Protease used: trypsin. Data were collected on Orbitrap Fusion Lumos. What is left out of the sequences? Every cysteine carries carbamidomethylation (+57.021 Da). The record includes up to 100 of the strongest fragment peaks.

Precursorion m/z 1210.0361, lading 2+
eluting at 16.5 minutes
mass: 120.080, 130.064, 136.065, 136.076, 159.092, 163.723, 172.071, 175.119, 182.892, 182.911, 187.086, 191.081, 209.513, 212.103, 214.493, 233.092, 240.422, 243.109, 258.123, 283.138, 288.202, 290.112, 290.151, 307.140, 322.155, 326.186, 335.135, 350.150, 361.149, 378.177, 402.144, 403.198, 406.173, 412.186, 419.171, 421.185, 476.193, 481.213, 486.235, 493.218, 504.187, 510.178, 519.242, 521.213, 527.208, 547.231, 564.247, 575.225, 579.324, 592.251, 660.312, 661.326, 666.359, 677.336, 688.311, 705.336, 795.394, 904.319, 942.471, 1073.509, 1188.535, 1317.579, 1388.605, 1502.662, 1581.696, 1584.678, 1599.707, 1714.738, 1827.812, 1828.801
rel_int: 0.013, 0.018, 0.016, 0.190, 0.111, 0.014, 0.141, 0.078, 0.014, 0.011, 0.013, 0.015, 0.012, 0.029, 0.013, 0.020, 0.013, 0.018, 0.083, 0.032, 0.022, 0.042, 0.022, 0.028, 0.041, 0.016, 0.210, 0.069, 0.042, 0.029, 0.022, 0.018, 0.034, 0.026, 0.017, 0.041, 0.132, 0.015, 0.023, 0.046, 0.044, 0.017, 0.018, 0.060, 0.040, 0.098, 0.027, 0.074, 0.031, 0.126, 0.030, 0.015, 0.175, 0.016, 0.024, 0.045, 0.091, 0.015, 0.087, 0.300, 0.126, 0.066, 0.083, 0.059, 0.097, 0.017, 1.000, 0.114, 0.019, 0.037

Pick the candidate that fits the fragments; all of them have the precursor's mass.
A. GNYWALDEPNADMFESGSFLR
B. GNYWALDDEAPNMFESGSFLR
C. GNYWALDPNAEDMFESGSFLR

GNYWALDPNAEDMFESGSFLR, listed as C. The counts of b and y ions that match are 16 for A, 15 for B and 19 for C.

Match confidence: 0.99
Identified fragments: 120.080 F immonium; 136.076 Y immonium; 159.092 W immonium; 172.071 b2; 175.119 y1; 212.103 int. PN; 258.123 int. WA; 283.138 int. PNA; 288.202 y2; 307.140 a3; 322.155 int. YW-CO; 335.135 b3; 350.150 int. YW; 421.185 int. YWA; 486.235 int. WALD; 493.218 a4; 504.187 b4-NH3; 521.213 b4; 527.208 int. PNAED; 575.225 b5-NH3; 579.324 y5; 592.251 b5; 666.359 y6; 677.336 a6; 688.311 b6-NH3; 705.336 b6; 795.394 y7; 942.471 y8; 1073.509 y9; 1188.535 y10; 1317.579 y11; 1388.605 y12; 1502.662 y13; 1581.696 y14-H2O; 1599.707 y14; 1714.738 y15; 1827.812 y16; 1828.801 y16 isotope